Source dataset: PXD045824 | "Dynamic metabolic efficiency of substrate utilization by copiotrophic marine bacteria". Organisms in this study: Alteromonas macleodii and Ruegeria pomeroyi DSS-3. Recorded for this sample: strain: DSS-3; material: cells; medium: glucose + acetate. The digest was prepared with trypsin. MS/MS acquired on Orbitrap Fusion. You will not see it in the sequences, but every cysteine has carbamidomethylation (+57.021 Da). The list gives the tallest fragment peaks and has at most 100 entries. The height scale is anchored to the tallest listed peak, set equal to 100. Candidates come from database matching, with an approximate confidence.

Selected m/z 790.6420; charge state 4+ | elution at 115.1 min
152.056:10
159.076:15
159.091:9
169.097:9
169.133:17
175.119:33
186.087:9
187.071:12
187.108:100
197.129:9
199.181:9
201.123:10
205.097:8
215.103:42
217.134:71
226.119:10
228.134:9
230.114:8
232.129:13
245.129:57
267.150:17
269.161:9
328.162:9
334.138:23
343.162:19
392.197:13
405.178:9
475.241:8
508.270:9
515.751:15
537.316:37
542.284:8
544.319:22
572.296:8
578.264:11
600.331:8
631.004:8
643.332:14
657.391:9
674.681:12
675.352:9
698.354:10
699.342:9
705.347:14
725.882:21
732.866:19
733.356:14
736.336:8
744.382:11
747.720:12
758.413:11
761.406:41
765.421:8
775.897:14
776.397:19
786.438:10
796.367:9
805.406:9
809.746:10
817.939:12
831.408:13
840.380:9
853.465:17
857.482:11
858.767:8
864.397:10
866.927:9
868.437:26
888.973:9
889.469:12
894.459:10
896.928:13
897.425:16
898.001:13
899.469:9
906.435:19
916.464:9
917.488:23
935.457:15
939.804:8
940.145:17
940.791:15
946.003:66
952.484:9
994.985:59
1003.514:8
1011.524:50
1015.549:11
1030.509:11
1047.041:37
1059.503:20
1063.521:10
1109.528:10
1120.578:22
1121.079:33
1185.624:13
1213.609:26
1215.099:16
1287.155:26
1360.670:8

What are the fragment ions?
175.119: y1 +R
600.331: y11^2+
725.882: y13^2+ +HN
761.406: y14^2+ +A
817.939: y15^2+ +I
853.465: y16^2+ +A
888.973: y17^2+ +A
917.488: y18^2+ +G
946.003: y19^2+ +G
631.004: y19^3+
1011.524: y20^2+ +M
674.681: y20^3+
1047.041: y21^2+ +A
698.354: y21^3+
1120.578: y22^2+ +F
1213.609: y24^2+ +GE
1287.155: y25^2+ +F
1360.670: y26^2+ +F
939.804: y27^3+ +P
215.103: b2 +DV
343.162: b3 +Q
187.108: a2
186.087: int. GGA
334.138: int. FGE
392.197: int. PFF
405.178: int. GEFA
578.264: int. PFFGE
889.469: y17^2+ iso1
940.145: y27^3+ iso1
1121.079: y22^2+ iso1

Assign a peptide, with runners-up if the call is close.
1) DVQPFFGEFAMGGAAIAHNGNITNANALRR (very high)

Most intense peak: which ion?
Ion: a2. m/z: 187.108. Corresponds to the first 2 residues (DV), charge 1+, minus CO.

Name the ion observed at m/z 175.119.
m/z 175.119 is assigned as y1, that is, the last residue (R), charge 1+.

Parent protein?
Amidophosphoribosyltransferase (purF, Q5LQ19, Ruegeria pomeroyi), residues 108 to 137.

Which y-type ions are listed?
y1, y11, y13, y14, y15, y16, y17, y18, y19, y20, y21, y22, y24, y25, y26 and y27.